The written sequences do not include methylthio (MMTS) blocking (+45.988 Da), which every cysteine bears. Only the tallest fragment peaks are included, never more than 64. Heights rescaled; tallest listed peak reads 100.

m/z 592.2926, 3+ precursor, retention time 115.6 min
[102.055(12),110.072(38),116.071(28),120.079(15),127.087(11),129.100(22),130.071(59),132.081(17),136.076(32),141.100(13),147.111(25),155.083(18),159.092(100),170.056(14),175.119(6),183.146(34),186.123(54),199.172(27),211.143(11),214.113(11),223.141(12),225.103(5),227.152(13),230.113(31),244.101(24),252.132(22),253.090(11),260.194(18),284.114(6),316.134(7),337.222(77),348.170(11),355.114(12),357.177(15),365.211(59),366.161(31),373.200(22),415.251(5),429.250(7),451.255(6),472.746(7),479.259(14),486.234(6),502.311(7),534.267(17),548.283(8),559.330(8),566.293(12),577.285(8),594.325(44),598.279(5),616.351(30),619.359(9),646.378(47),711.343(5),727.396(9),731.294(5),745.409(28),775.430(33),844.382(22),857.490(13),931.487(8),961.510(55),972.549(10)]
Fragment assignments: 147.111 -> y1 +K, 260.194 -> y2 +L, 745.409 -> y6, 931.487 -> y7 +W, 479.259 -> b4, 566.293 -> b5 +S, 844.382 -> b7 +YD, 129.100 -> y1-H2O, 727.396 -> y6-H2O, 348.170 -> b3-H2O, 548.283 -> b5-H2O, 711.343 -> b6-H2O, 357.177 -> internal NEL, 102.055 -> immonium E, 110.072 -> immonium H, 136.076 -> immonium Y, 159.092 -> immonium W
Candidate peptides:
1. IDHLSYDWENELLK, 0.90
Chemical formula: C81H119N19O26 | Matched intensity: 28% | Bond coverage: 6 of 13 | Measured neutral mass: 1773.856 Da

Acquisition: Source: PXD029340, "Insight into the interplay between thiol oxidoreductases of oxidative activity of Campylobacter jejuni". The biological source of the sample is Campylobacter jejuni subsp. jejuni 81116. Experimental condition: strain: 81116; genome: CP000814; material: cells; extract: periplasmic proteins (osmotic shock, TCA precipitation); medium: BHI with 5% fetal bovine serum; time: 16-18 h; setting: microaerobic, 37 °C. The proteins were cleaved with trypsin. Tandem mass spectra were obtained on Q Exactive.